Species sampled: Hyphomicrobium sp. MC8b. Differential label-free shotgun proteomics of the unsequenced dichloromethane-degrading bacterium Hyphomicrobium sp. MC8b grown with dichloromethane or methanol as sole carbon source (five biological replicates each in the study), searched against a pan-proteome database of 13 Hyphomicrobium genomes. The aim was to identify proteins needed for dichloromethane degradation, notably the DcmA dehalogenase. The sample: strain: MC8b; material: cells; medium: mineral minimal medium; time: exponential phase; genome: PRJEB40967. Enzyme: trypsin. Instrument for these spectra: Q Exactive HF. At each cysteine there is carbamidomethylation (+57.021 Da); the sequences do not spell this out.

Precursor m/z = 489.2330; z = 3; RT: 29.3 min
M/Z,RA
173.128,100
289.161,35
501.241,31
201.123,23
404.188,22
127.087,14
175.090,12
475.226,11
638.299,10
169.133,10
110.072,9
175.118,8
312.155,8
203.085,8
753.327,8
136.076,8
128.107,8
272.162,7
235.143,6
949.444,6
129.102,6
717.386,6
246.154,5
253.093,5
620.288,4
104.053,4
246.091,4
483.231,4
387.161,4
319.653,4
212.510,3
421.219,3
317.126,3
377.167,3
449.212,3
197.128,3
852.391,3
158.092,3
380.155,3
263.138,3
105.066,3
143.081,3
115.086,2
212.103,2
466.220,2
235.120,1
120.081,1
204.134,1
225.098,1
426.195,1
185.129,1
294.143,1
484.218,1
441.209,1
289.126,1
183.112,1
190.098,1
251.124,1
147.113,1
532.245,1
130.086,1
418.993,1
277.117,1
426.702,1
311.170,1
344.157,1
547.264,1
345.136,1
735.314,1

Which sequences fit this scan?
SIAMNPVDHPN(deam)GGR [high]

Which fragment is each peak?
Imm-M 104.053, Imm-H 110.072, y1-NH3+ 158.092, PV-CO internal 169.133, a2+ 173.128, AM-CO internal 175.090, y1+ 175.118, b2-H2O+ 183.112, IA internal 185.129, PV internal 197.128, b2+ 201.123, AM internal 203.085, NP internal 212.103, DH-CO internal 225.098, HP internal 235.120, MN internal 246.091, y5++ 251.124, DH internal 253.093, b3+ 272.162, y3+ 289.161, NPV internal 311.170, PVD internal 312.155, AMN internal 317.126, y6++ 319.653, y7++ 377.167, y4-NH3+ 387.161, y4+ 404.188, NPVD internal 426.195, y8++ 426.702, PVDH internal 449.212, y9-H2O++ 466.220, y9++ 475.226, b9++ 483.231, y5-NH3+ 484.218, y5+ 501.241, y10++ 532.245, y6+ 638.299, y7-H2O+ 735.314, y7+ 753.327, y8+ 852.391, y9+ 949.444

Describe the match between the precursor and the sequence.
-0.5 ppm, based on a calculated m/z of 489.2333.

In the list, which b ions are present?
b2, b3 and b9.

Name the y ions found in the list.
y1, y3, y4, y5, y6, y7, y8, y9 and y10.